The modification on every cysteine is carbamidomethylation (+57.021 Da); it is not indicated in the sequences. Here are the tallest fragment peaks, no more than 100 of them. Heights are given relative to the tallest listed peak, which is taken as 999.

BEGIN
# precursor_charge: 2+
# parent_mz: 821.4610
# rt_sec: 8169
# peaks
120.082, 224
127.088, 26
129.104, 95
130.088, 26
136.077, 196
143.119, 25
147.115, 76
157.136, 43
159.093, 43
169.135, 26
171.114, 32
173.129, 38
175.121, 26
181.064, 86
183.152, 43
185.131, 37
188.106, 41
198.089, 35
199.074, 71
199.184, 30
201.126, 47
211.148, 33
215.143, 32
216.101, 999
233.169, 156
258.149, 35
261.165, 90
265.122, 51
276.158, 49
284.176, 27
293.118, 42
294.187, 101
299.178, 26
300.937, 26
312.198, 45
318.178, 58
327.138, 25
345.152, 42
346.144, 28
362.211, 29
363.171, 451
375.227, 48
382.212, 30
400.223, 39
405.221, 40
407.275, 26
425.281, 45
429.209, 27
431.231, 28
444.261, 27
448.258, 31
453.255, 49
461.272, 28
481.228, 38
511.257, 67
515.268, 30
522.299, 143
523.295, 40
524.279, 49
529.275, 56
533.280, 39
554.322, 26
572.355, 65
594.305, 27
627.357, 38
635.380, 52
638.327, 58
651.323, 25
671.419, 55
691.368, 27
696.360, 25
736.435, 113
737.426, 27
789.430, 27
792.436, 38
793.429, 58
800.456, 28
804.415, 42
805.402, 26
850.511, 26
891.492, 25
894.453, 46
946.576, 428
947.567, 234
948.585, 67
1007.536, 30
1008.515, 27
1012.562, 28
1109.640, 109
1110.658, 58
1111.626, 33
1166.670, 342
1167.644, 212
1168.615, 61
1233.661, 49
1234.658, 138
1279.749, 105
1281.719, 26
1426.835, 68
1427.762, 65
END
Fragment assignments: 216.10 -> b2 | 363.17 -> b3 | 946.58 -> y8 | 1166.67 -> y10 | 120.08 -> imm F | 136.08 -> imm Y | 233.17 -> internal FI-CO | 522.30 -> y4 | 736.44 -> y6 | 1109.64 -> y9 | 1279.75 -> y11 | 294.19 -> internal PIT-H2O | 129.10 -> y1-H2O | 261.17 -> internal FI | 147.12 -> y1 | 199.07 -> b2-NH3 | 572.36 -> internal PITLF | 671.42 -> internal PITLFV | 635.38 -> y5 | 276.16 -> y2 | 375.23 -> y3 | 425.28 -> internal PITL | 312.20 -> internal PIT | 183.15 -> internal PI-CO | 188.11 -> a2 | 533.28 -> b5 | 198.09 -> b2-H2O | 258.15 -> y2-H2O | 211.15 -> internal PI | 215.14 -> internal IT | 171.11 -> internal IG | 1007.54 -> b9 | 515.27 -> b5-H2O | 362.21 -> internal TLF | 346.14 -> b3-NH3 | 130.09 -> y1-NH3 | 143.12 -> internal IG-CO
Peptide: SQFIGYPITLFVEK
Confidence: very high
Modified residues: none | Calculated monoisotopic mass: 1640.8814 Da | Matched intensity: 61% | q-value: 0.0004 | Order not shown by the fragments: S1-Q2, P7-I8

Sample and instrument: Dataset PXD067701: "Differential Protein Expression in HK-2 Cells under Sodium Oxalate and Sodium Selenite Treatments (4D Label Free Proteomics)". The sample is from Homo sapiens. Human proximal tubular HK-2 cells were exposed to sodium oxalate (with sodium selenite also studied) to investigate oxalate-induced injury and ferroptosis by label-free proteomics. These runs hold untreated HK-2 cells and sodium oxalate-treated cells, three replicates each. Sample conditions: strain: HK-2; material: cells; treatment: sodium oxalate. Proteolysis was carried out with trypsin. Fragmentation: HCD; instrument: Q Exactive.